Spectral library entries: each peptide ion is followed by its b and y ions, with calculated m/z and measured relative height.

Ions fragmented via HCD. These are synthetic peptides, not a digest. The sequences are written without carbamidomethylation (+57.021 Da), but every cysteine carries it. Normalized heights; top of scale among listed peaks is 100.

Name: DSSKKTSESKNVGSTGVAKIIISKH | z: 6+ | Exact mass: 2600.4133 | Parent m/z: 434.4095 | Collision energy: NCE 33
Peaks
m/z 156.077 intensiteit 100 (y1)
m/z 186.106 intensiteit 1 (y3(2+))
m/z 203.066 intensiteit 5 (b2)
m/z 242.648 intensiteit 2 (y4(2+))
m/z 284.172 intensiteit 6 (y2)
m/z 299.190 intensiteit 1 (y5(2+))
m/z 303.868 intensiteit 2 (y8(3+))
m/z 324.172 intensiteit 1 (b6(2+))
m/z 336.890 intensiteit 1 (y9(3+))
m/z 355.732 intensiteit 2 (y6(2+))
m/z 355.897 intensiteit 1 (y10(3+))
m/z 360.184 intensiteit 1 (b10(3+))
m/z 367.688 intensiteit 1 (b7(2+))
m/z 371.204 intensiteit 25 (y3)
m/z 389.580 intensiteit 2 (y11(3+))
m/z 398.198 intensiteit 2 (b11(3+))
m/z 419.779 intensiteit 5 (y7(2+))
m/z 431.221 intensiteit 1 (b12(3+))
m/z 432.209 intensiteit 1 (b8(2+))
m/z 450.228 intensiteit 1 (b13(3+))
m/z 455.298 intensiteit 11 (y8(2+))
m/z 475.725 intensiteit 1 (b9(2+))
m/z 479.239 intensiteit 2 (b14(3+))
m/z 484.288 intensiteit 14 (y4)
m/z 504.832 intensiteit 2 (y9(2+))
m/z 531.929 intensiteit 1 (b16(3+))
m/z 533.343 intensiteit 9 (y10(2+))
m/z 539.772 intensiteit 5 (b10(2+))
m/z 546.288 intensiteit 2 (b5)
m/z 583.866 intensiteit 4 (y11(2+))
m/z 596.794 intensiteit 3 (b11(2+))
m/z 597.372 intensiteit 10 (y5)
m/z 627.382 intensiteit 1 (y12(2+))
m/z 646.328 intensiteit 2 (b12(2+))
m/z 647.336 intensiteit 2 (b6)
m/z 655.893 intensiteit 3 (y13(2+))
m/z 674.839 intensiteit 2 (b13(2+))
m/z 710.456 intensiteit 6 (y6)
m/z 718.355 intensiteit 1 (b14(2+))
m/z 797.389 intensiteit 2 (b16(2+))
m/z 838.551 intensiteit 1 (y7)
m/z 846.924 intensiteit 2 (b17(2+))
m/z 863.411 intensiteit 1 (b8)
m/z 882.442 intensiteit 2 (b18(2+))
m/z 909.588 intensiteit 1 (y8)
m/z 950.443 intensiteit 1 (b9)

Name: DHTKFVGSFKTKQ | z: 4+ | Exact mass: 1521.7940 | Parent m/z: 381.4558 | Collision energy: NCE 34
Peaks
m/z 147.076 intensiteit 37 (y1)
m/z 188.613 intensiteit 1 (y3(2+))
m/z 241.622 intensiteit 2 (b4(2+))
m/z 252.661 intensiteit 3 (y4(2+))
m/z 253.093 intensiteit 100 (b2)
m/z 275.171 intensiteit 17 (y2)
m/z 315.156 intensiteit 8 (b5(2+))
m/z 326.195 intensiteit 7 (y5(2+))
m/z 354.141 intensiteit 27 (b3)
m/z 364.690 intensiteit 4 (b6(2+))
m/z 369.711 intensiteit 11 (y6(2+))
m/z 376.219 intensiteit 30 (y3)
m/z 393.201 intensiteit 2 (b7(2+))
m/z 398.222 intensiteit 34 (y7(2+))
m/z 424.243 intensiteit 2 (y11(3+))
m/z 436.717 intensiteit 1 (b8(2+))
m/z 447.756 intensiteit 14 (y8(2+))
m/z 459.582 intensiteit 2 (b12(3+))
m/z 469.930 intensiteit 1 (y12(3+))
m/z 482.236 intensiteit 8 (b4)
m/z 504.314 intensiteit 19 (y4)
m/z 629.304 intensiteit 7 (b5)
m/z 651.382 intensiteit 7 (y5)
m/z 728.373 intensiteit 1 (b6)
m/z 738.414 intensiteit 4 (y6)
m/z 785.394 intensiteit 1 (b7)
m/z 795.436 intensiteit 18 (y7)
m/z 872.426 intensiteit 2 (b8)
m/z 894.504 intensiteit 2 (y8)

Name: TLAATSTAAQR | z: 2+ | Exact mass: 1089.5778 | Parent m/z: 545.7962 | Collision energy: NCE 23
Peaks
m/z 175.119 intensiteit 5 (y1)
m/z 215.139 intensiteit 89 (b2)
m/z 286.176 intensiteit 51 (b3)
m/z 303.178 intensiteit 5 (y2)
m/z 357.213 intensiteit 32 (b4)
m/z 367.693 intensiteit 3 (y7(2+))
m/z 374.215 intensiteit 11 (y3)
m/z 438.730 intensiteit 18 (y9(2+))
m/z 445.252 intensiteit 14 (y4)
m/z 495.272 intensiteit 5 (y10(2+))
m/z 633.331 intensiteit 43 (y6)
m/z 734.379 intensiteit 60 (y7)
m/z 805.416 intensiteit 39 (y8)
m/z 876.453 intensiteit 100 (y9)

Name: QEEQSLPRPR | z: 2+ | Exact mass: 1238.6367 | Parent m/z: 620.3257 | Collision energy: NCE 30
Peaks
m/z 175.119 intensiteit 22 (y1)
m/z 258.108 intensiteit 21 (b2)
m/z 272.172 intensiteit 36 (y2)
m/z 387.151 intensiteit 21 (b3)
m/z 427.254 intensiteit 54 (y7(2+))
m/z 491.775 intensiteit 100 (y8(2+))
m/z 525.326 intensiteit 53 (y4)
m/z 556.296 intensiteit 27 (y9(2+))
m/z 638.410 intensiteit 8 (y5)
m/z 725.442 intensiteit 24 (y6)
m/z 853.500 intensiteit 11 (y7)
m/z 968.480 intensiteit 18 (b8)
m/z 982.543 intensiteit 20 (y8)
m/z 1065.532 intensiteit 9 (b9)

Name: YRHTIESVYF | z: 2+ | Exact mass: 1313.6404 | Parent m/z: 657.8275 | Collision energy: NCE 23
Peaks
m/z 166.086 intensiteit 10 (y1)
m/z 320.172 intensiteit 3 (b2)
m/z 329.150 intensiteit 69 (y2)
m/z 336.185 intensiteit 1 (b5(2+))
m/z 400.706 intensiteit 4 (b6(2+))
m/z 428.218 intensiteit 2 (y3)
m/z 444.222 intensiteit 27 (b7(2+))
m/z 457.231 intensiteit 1 (b3)
m/z 493.756 intensiteit 60 (b8(2+))
m/z 515.250 intensiteit 2 (y4)
m/z 558.278 intensiteit 3 (b4)
m/z 575.288 intensiteit 76 (b9(2+))
m/z 644.293 intensiteit 2 (y5)
m/z 671.362 intensiteit 11 (b5)
m/z 757.377 intensiteit 1 (y6)
m/z 800.405 intensiteit 11 (b6)
m/z 887.437 intensiteit 11 (b7)
m/z 986.505 intensiteit 100 (b8)
m/z 995.483 intensiteit 3 (y8)
m/z 1149.569 intensiteit 13 (b9)

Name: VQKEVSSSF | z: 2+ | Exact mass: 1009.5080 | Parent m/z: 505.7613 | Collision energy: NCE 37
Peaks
m/z 166.086 intensiteit 100 (y1)
m/z 228.134 intensiteit 22 (b2)
m/z 253.118 intensiteit 51 (y2)
m/z 340.150 intensiteit 2 (y3)
m/z 356.229 intensiteit 4 (b3)
m/z 427.182 intensiteit 2 (y4)
m/z 485.272 intensiteit 20 (b4)
m/z 526.251 intensiteit 2 (y5)
m/z 584.340 intensiteit 6 (b5)
m/z 671.372 intensiteit 3 (b6)
m/z 758.404 intensiteit 2 (b7)
m/z 783.388 intensiteit 18 (y7)
m/z 911.447 intensiteit 4 (y8)

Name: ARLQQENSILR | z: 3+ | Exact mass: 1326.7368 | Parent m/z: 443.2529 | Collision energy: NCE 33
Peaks
m/z 144.605 intensiteit 1 (y2(2+))
m/z 175.119 intensiteit 66 (y1)
m/z 201.147 intensiteit 1 (y3(2+))
m/z 228.146 intensiteit 47 (b2)
m/z 235.148 intensiteit 18 (b4(2+))
m/z 244.663 intensiteit 1 (y4(2+))
m/z 288.203 intensiteit 100 (y2)
m/z 299.177 intensiteit 6 (b5(2+))
m/z 341.230 intensiteit 35 (b3)
m/z 363.698 intensiteit 2 (b6(2+))
m/z 401.287 intensiteit 41 (y3)
m/z 464.236 intensiteit 2 (b8(2+))
m/z 469.288 intensiteit 100 (b4)
m/z 488.319 intensiteit 86 (y4)
m/z 597.347 intensiteit 51 (b5)
m/z 602.362 intensiteit 90 (y5)
m/z 628.857 intensiteit 1 (y10(2+))
m/z 726.389 intensiteit 18 (b6)
m/z 731.405 intensiteit 21 (y6)
m/z 840.432 intensiteit 4 (b7)
m/z 859.463 intensiteit 4 (y7)
m/z 927.464 intensiteit 2 (b8)